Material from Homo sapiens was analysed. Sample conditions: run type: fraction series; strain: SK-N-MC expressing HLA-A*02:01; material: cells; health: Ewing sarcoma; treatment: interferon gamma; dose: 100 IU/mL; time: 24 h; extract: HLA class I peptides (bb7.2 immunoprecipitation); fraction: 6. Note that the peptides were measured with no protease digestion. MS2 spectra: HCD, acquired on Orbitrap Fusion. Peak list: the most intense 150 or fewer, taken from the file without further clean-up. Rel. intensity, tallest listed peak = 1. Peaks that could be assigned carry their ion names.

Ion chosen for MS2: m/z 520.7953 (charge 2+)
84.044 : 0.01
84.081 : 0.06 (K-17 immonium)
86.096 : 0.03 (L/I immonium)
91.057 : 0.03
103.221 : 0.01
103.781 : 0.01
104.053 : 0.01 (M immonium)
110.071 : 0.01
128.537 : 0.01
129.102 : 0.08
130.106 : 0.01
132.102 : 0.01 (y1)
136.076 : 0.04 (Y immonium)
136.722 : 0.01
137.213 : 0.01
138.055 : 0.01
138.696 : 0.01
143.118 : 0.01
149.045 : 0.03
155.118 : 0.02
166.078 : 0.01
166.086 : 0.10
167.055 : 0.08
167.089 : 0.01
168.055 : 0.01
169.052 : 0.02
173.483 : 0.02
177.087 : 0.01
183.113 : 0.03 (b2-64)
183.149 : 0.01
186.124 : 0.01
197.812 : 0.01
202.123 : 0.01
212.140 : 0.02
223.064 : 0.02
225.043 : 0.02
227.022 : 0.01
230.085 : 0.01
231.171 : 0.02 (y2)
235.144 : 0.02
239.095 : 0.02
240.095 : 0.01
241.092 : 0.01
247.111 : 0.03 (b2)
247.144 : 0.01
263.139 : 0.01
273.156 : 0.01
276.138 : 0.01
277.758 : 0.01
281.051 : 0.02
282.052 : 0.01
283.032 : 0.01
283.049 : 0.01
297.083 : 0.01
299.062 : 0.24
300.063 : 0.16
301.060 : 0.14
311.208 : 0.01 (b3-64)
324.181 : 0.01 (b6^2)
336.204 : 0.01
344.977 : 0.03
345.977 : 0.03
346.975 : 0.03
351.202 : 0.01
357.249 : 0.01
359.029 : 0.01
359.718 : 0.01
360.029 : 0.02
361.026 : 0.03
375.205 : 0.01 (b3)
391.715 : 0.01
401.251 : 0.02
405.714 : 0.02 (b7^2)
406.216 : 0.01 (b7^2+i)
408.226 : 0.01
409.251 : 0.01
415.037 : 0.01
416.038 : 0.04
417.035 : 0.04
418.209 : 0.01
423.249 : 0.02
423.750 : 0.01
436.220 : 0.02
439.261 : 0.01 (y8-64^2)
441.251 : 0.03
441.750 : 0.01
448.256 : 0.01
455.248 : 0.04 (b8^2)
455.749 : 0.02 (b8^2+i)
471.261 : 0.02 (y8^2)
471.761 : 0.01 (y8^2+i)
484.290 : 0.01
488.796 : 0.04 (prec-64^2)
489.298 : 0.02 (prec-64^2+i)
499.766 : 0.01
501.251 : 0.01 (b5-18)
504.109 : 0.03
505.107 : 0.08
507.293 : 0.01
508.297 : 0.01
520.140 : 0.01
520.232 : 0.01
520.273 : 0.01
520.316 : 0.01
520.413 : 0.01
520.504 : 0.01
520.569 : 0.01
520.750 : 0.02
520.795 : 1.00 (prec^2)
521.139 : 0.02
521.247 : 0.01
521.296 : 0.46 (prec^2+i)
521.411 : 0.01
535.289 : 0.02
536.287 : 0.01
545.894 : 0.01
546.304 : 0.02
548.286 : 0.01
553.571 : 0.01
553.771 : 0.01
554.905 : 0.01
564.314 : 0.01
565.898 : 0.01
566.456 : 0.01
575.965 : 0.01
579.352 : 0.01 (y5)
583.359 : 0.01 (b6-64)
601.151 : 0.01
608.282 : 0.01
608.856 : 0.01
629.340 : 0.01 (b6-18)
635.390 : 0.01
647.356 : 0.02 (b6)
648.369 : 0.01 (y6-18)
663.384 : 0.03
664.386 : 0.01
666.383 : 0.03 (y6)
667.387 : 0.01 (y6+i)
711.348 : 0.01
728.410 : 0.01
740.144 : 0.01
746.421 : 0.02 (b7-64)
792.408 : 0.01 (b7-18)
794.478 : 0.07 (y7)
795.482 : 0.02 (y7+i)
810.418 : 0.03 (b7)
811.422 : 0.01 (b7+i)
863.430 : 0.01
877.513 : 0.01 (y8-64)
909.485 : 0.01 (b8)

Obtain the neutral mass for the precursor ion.
In daltons, 1039.576, from (m/z − 1.00728) × 2.

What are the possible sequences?
VM(ox)KSGKYVL
Confidence: secure
Alternatives: none in contention